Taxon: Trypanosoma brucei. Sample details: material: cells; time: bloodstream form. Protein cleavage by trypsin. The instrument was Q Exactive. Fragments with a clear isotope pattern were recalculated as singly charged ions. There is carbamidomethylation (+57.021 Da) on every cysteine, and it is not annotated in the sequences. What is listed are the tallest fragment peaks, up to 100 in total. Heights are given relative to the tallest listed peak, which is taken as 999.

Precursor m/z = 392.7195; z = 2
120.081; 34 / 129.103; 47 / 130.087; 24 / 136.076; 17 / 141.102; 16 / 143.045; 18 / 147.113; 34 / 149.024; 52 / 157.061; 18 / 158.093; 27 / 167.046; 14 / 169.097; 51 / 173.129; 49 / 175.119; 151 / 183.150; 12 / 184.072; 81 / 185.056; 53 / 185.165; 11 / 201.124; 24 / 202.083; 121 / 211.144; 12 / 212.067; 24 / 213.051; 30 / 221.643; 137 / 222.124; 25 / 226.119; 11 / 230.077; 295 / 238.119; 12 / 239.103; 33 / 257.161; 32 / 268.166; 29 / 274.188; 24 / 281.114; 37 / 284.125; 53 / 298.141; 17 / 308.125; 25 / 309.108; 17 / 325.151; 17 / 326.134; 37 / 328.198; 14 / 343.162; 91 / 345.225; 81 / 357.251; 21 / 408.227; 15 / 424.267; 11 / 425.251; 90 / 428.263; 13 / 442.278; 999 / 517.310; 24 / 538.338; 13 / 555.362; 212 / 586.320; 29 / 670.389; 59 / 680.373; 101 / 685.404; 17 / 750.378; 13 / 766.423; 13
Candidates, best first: {"NDLPAVR": 0.99}
PTMs: none | Calculated monoisotopic mass: 783.4239 Da | Backbone bonds with an ion: 6 of 6 | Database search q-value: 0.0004 | Observed mass: 783.424 Da | Order not shown by the fragments: none
Labelled peaks: 141.102 internal-PA-CO | 158.093 y1-NH3 | 169.097 internal-PA | 175.119 y1 | 183.150 internal-LP-CO | 202.083 a2 | 211.144 internal-LP | 212.067 b2-H2O | 213.051 b2-NH3 | 221.643 y4++ | 230.077 b2 | 257.161 y2-NH3 | 268.166 internal-PAV | 274.188 y2 | 325.151 b3-H2O | 326.134 b3-NH3 | 328.198 y3-NH3 | 343.162 b3 | 345.225 y3 | 424.267 y4-H2O | 425.251 y4-NH3 | 442.278 y4 | 538.338 y5-NH3 | 555.362 y5 | 670.389 y6